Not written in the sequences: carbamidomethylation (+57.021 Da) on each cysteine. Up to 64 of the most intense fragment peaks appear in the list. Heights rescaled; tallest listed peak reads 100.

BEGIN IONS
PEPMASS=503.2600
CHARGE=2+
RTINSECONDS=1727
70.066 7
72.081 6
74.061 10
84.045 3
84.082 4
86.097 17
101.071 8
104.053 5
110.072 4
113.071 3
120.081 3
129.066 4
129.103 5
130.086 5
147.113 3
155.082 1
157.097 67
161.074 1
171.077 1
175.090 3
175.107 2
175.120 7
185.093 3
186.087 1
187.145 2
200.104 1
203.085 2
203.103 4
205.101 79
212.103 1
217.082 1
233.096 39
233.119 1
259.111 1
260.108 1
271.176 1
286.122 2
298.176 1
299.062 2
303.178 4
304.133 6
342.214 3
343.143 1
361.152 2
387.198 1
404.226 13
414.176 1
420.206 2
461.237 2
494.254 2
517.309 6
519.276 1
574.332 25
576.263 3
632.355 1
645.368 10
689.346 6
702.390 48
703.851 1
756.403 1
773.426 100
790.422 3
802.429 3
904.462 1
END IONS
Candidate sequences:
1. TMAGAGITGAR: confident, 99%
Chemical formula: C40H72N14O14S
Calculated mass: 1004.5073 Da
Mass error: -1.9 ppm
Residues the ladder does not order: G9-A10
Peak assignments: [(175.120, "y(1) +R"), (303.178, "y(3) +GA"), (404.226, "y(4) +T"), (517.309, "y(5) +I"), (574.332, "y(6) +G"), (645.368, "y(7) +A"), (702.390, "y(8) +G"), (773.426, "y(9) +A"), (904.462, "y(10) +M"), (233.096, "b(2) +TM"), (304.133, "b(3) +A"), (361.152, "b(4) +G"), (387.198, "y(4)-NH3"), (756.403, "y(9)-NH3"), (286.122, "b(3)-H2O"), (343.143, "b(4)-H2O"), (414.176, "b(5)-H2O"), (74.061, "a(1)"), (205.101, "a(2)"), (494.254, "precursor-H2O²⁺"), (101.071, "internal-AG-CO"), (129.066, "internal-AG"), (175.090, "internal-MA-CO"), (186.087, "internal-GAG"), (200.104, "internal-AGA"), (203.085, "internal-MA"), (260.108, "internal-MAG"), (86.097, "imm. L/I"), (104.053, "imm. M")]

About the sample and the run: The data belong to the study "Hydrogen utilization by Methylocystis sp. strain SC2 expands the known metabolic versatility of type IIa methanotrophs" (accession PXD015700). Source organism: Methylocystis hydrogenophila. Digested with trypsin. Data acquired on Q Exactive.